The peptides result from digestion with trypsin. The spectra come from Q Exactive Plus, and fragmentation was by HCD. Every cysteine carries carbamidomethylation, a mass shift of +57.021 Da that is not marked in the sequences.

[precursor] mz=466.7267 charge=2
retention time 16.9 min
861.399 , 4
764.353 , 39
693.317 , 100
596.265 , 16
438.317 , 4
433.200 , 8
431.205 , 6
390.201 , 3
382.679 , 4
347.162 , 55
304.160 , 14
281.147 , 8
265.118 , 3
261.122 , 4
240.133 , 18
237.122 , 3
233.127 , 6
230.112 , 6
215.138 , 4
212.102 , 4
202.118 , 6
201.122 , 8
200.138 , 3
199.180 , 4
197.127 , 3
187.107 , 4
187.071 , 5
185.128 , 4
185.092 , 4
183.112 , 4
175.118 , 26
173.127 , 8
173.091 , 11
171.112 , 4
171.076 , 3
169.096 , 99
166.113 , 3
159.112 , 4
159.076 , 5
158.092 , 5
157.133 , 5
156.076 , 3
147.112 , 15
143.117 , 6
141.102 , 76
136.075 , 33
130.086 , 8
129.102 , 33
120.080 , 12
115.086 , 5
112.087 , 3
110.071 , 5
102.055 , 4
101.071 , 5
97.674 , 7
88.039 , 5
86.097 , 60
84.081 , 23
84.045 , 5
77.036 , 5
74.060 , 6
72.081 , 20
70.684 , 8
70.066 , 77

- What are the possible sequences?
  APAPYQ(deam)ER (very high)

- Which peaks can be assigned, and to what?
  70.07 (imm. P); 84.05 (imm. E-H2O); 102.06 (imm. E); 112.09 (imm. R-NH3); 136.08 (imm. Y); 141.10 (a2+); 158.09 (y1-NH3+); 169.10 (b2+); 175.12 (y1+); 233.13 (PY-CO internal); 240.13 (b3+); 261.12 (PY internal); 304.16 (y2+); 347.16 (y5++); 382.68 (y6++); 431.21 (y7++); 433.20 (y3+); 596.27 (y4+); 693.32 (y5+); 764.35 (y6+); 861.40 (y7+)

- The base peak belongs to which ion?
  m/z 693.317 is labelled y5+, which refers to the last 5 residues (PYQER), charge 1+.

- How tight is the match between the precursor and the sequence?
  Error -1.2 ppm vs. calculated m/z 466.7272.

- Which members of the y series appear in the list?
  y1, y2, y3, y4, y5, y6 and y7.